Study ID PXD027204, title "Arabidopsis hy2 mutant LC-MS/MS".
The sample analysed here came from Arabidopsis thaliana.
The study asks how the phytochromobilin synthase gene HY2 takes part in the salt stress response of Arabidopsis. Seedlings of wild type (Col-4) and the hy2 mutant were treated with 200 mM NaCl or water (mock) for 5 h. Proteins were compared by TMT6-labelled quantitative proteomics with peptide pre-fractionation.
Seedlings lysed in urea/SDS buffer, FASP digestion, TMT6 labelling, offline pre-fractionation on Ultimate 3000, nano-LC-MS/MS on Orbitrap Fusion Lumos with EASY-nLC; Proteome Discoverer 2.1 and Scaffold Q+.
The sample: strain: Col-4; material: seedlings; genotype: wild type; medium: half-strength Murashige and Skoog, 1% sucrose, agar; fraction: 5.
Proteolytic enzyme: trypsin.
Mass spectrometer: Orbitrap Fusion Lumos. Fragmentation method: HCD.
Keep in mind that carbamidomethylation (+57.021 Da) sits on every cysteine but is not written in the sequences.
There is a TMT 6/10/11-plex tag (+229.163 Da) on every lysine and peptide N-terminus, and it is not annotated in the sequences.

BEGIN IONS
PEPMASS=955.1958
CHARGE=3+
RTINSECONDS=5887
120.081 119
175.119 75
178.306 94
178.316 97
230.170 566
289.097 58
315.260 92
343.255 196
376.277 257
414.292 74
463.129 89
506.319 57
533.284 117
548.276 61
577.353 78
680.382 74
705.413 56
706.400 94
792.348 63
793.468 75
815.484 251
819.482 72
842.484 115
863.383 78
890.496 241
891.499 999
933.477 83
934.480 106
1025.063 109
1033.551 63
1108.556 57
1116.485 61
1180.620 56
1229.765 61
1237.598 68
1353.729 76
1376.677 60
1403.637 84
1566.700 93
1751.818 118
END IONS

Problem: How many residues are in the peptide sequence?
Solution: It has 20 residues.

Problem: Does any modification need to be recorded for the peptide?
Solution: No modification to report.

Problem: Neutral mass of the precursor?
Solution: 2862.566 Da = 3 × (m/z − 1.00728).

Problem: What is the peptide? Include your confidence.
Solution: LAYELCEEVNALGKPAEAAK, 0.90

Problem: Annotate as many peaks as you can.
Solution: 230.170: whole tag; 376.277: y1; 815.484: y6; 343.255: b1; 1025.063: b14(2+); 706.400: b4; 315.260: a1; 577.353: b3; 414.292: b2; 819.482: b5; 1237.598: b8; 1229.765: y8; 1108.556: b7

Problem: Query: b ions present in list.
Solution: b1, b2, b3, b4, b5, b7, b8 and b14.

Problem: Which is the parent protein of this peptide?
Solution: Elongator complex protein 1 (ELP1, Q9FNA4), residues 1047 to 1066 (other genes whose proteins hold it: 4).